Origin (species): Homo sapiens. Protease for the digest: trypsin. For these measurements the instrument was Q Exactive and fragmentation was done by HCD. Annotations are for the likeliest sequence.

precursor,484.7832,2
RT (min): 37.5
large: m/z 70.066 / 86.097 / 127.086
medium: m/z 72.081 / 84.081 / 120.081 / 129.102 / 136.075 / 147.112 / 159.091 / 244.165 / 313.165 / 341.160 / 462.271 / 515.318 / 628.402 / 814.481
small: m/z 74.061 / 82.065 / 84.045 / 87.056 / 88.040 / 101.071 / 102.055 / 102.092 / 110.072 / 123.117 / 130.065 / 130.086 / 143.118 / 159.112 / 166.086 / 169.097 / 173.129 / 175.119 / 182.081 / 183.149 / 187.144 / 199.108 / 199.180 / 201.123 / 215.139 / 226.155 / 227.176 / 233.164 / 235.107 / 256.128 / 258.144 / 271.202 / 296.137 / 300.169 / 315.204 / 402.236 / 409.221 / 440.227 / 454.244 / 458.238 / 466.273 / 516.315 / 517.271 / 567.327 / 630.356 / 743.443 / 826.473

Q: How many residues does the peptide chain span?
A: 8 residues in total.

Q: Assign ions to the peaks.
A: 147.112 [y1], 244.165 [y2], 315.204 [y3], 402.236 [y4], 515.318 [y5], 628.402 [y6], 814.481 [y7], 341.160 [b2], 454.244 [b3], 567.327 [b4], 129.102 [y1-H2O], 130.086 [y1-NH3], 226.155 [y2-H2O], 127.086 [a1], 313.165 [a2], 169.097 [AP internal], 173.129 [LS-CO internal], 199.180 [LL-CO internal], 201.123 [LS internal], 227.176 [LL internal], 256.128 [SAP internal], 300.169 [WL internal], 70.066 [imm. P], 84.081 [imm. K-NH3], 86.097 [imm. L/I], 159.091 [imm. W]

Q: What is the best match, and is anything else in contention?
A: [Carbamidomethyl]-PWLLSAPK
Est. probability: 90%

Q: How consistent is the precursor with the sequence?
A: Calc. m/z 484.7818, error +2.8 ppm.

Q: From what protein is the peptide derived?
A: Xaa-Pro aminopeptidase 3 (XPNPEP3, Q9NQH7), residues 2 to 9.